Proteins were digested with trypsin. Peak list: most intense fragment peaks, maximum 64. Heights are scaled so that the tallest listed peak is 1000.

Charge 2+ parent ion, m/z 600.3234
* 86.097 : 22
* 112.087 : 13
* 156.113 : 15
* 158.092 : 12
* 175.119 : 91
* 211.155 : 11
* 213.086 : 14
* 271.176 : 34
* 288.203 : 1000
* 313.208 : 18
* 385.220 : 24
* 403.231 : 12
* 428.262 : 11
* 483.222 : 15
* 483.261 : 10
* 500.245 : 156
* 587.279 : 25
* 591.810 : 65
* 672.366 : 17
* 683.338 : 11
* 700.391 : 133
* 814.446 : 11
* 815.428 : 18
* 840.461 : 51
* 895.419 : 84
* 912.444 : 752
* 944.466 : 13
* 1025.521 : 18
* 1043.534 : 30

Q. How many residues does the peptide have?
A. The peptide has 10 residues.

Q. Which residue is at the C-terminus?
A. R (arginine).

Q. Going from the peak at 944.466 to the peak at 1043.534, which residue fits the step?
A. Here the gap is 99.068, a match for valine (V) with its residue mass of 99.068.

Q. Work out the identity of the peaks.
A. 175.119 is y1 +R; 288.203 is y2 +L; 403.231 is y3 +D; 700.391 is y6 +SLP; 815.428 is y7 +D; 944.466 is y8 +E; 1043.534 is y9 +V; 385.220 is b3 +RVE; 500.245 is b4 +D; 587.279 is b5 +S; 912.444 is b8 +LPD; 1025.521 is b9 +L; 158.092 is y1-NH3; 271.176 is y2-NH3; 483.261 is y4-NH3; 483.222 is b4-NH3; 683.338 is b6-NH3; 895.419 is b8-NH3; 591.810 is precursor-NH3^2+; 213.086 is int(PD); 86.097 is imm L/I; 112.087 is imm R-NH3

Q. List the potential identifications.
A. RVEDSLPDLR
Estimated confidence: 99%